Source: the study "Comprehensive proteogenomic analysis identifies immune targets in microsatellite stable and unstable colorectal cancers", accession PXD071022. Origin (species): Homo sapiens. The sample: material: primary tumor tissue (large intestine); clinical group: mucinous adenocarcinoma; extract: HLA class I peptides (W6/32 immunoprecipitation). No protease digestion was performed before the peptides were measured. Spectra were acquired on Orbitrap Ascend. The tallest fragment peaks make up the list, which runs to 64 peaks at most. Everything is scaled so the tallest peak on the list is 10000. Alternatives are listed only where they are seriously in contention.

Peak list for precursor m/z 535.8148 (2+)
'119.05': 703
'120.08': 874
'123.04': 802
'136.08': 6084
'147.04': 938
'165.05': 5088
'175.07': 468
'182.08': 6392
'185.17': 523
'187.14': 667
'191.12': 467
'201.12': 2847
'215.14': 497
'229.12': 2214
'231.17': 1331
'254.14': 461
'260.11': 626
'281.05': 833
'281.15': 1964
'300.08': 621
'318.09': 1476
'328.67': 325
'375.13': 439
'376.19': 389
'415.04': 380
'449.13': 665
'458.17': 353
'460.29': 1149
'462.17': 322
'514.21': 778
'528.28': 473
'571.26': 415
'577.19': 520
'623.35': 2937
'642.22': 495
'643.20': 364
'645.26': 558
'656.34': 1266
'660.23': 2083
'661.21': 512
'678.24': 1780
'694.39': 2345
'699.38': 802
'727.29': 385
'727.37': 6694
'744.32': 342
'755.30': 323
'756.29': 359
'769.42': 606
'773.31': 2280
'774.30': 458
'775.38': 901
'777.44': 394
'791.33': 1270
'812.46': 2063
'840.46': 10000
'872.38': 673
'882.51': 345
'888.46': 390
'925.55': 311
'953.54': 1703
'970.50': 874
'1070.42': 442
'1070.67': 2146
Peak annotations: y2 231.17 | b4 528.28 | b5 656.34 | b5 2+ 328.67 | b6 727.37 | b7 840.46 | b8 953.54 | a6 699.38 | a7 812.46 | a8 925.55
Proposed sequence: RELEQALLV
Certainty: confident
Close rivals: none found
Mods: none
Chemical formula: C47H83N13O15
Precursor mass error: +1.8 ppm
Protein: A-kinase anchor protein 9 (AKAP9, Q99996)
Protein positions: 2154-2162
Protein's organism: Homo sapiens
Observed mass: 1069.615 Da
Order taken from the database: R1-E4
Probably mixed in: DSDMQTLVY, 2+, precursor 536.24. Ions: y1 182.08 | y2 281.15 | b3 318.09 | b4 449.13 | b5 577.19 | b6 678.24 | b7 791.33